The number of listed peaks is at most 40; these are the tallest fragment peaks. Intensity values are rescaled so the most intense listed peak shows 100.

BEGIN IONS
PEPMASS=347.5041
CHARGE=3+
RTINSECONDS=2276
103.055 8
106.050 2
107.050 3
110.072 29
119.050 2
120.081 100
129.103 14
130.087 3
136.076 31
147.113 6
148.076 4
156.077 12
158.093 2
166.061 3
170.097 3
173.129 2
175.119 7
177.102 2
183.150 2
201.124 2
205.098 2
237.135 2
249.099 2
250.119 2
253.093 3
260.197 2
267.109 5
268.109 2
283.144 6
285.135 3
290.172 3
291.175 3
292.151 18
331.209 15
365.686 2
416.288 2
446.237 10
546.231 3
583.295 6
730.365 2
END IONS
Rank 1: FYFHDGVR 99%
Chemical formula: C50H65N13O12; Calculated monoisotopic mass: 1039.4876 Da; Mass error: +2.8 ppm; Measured neutral mass: 1039.490 Da; Order taken from the database: F1-Y2, G6-V7
Peak assignments: 120.081 (imm. F) | 136.076 (imm. Y) | 110.072 (imm. H) | 292.151 (y5++) | 331.209 (y3+) | 446.237 (y4+) | 175.119 (y1+) | 283.144 (a2+) | 583.295 (y5+) | 285.135 (int. FH) | 253.093 (int. HD) | 365.686 (y6++) | 730.365 (y6+) | 158.093 (y1-NH3+)

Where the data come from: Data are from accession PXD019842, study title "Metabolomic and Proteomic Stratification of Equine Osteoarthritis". Biological source: Equus caballus. Synovial fluid from horses with varying osteoarthritis severity was analysed by label-free proteomics, both native and after ProteoMiner depletion. The study aims to find protein markers that stratify osteoarthritis severity. Sample details: material: synovial fluid; extract: ProteoMiner depleted. The sample was digested using trypsin. Analysis was carried out on Q Exactive.